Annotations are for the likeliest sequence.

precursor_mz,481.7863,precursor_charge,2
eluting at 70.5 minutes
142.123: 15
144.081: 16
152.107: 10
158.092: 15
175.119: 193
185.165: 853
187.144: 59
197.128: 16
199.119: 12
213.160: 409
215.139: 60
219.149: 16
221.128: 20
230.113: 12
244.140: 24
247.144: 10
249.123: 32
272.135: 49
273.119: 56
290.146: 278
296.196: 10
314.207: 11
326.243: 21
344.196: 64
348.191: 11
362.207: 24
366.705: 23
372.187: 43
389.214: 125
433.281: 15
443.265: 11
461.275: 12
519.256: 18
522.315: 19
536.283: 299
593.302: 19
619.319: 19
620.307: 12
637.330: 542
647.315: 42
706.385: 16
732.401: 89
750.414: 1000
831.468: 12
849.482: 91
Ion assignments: y1 at 175.119, y2 at 290.146, y3 at 389.214, y4 at 536.283, y5 at 637.330, y6 at 750.414, y7 at 849.482, b2 at 213.160, b3 at 326.243, y1-17 at 158.092, y2-18 at 272.135, y2-17 at 273.119, y3-17 at 372.187, y4-17 at 519.256, y5-18 at 619.319, y5-17 at 620.307, y6-18 at 732.401, y6-18^2 at 366.705, y7-18 at 831.468, a2 at 185.165, internal-LT-28 at 187.144, internal-LT-18 at 197.128, internal-LT at 215.139, internal-FV-28 at 219.149, internal-TF-28 at 221.128, internal-FV at 247.144, internal-TF at 249.123, internal-VLT-18 at 296.196, internal-VLT at 314.207, internal-LTF-18 at 344.196, internal-TFV at 348.191, internal-LTF at 362.207, internal-VLTF at 461.275
Rank 1: LVLTFVDR
Est. probability: 0.99
Precursor mass error: -1.7 ppm; Species: Homo sapiens; Stretches of unproven order: none

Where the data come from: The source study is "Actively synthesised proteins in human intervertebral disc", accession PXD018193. The sample derives from Homo sapiens. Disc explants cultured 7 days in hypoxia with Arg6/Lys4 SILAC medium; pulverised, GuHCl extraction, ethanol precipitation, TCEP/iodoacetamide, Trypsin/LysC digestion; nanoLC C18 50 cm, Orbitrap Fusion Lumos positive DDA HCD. Experimental condition: material: annulus fibrosus; treatment: ex vivo explant culture with heavy arginine and lysine in hypoxia (1% oxygen); time: 7 days; medium: arginine- and lysine-free alpha-MEM with 10% dialysed FBS, Arg6 and Lys4. Digestion of the proteins employed trypsin. Measured on Orbitrap Fusion Lumos (HCD).